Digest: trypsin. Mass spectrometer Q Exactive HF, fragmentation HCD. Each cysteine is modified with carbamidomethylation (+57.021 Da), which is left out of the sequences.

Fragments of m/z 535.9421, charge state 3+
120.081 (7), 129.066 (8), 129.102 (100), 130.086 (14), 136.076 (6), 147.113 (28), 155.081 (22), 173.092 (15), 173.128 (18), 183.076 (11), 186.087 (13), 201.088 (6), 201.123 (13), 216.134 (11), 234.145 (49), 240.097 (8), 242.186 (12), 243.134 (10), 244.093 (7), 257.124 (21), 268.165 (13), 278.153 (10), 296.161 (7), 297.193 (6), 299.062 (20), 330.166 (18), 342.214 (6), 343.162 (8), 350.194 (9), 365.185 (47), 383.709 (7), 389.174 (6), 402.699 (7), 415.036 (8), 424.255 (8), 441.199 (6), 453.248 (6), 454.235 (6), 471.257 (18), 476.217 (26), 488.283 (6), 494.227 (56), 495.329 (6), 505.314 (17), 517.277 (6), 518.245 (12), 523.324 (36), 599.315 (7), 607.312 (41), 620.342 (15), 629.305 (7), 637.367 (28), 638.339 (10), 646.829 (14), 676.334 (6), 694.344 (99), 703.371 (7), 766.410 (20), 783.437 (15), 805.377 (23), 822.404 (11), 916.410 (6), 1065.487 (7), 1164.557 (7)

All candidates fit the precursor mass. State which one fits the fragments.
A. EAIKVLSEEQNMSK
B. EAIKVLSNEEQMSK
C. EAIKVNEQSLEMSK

Answer: C

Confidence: secure, 99%
Peak annotations: 147.113 y1; 234.145 y2; 365.185 y3; 494.227 y4; 607.312 y5; 694.344 y6; 822.404 y7; 1065.487 y9; 1164.557 y10; 646.829 y11²⁺; 703.371 y12²⁺; 201.088 b2; 129.102 y1-H2O; 130.086 y1-NH3; 216.134 y2-H2O; 476.217 y4-H2O; 676.334 y6-H2O; 805.377 y7-NH3; 402.699 y7-H2O²⁺; 183.076 b2-H2O; 296.161 b3-H2O; 424.255 b4-H2O; 523.324 b5-H2O; 637.367 b6-H2O; 766.410 b7-H2O; 383.709 b7-H2O²⁺; 173.092 a2; 173.128 SL-CO internal; 201.123 SL internal; 242.186 IK internal; 243.134 LE internal; 244.093 NE internal; 330.166 SLE internal; 342.214 KVN internal; 343.162 VNE internal; 471.257 KVNE internal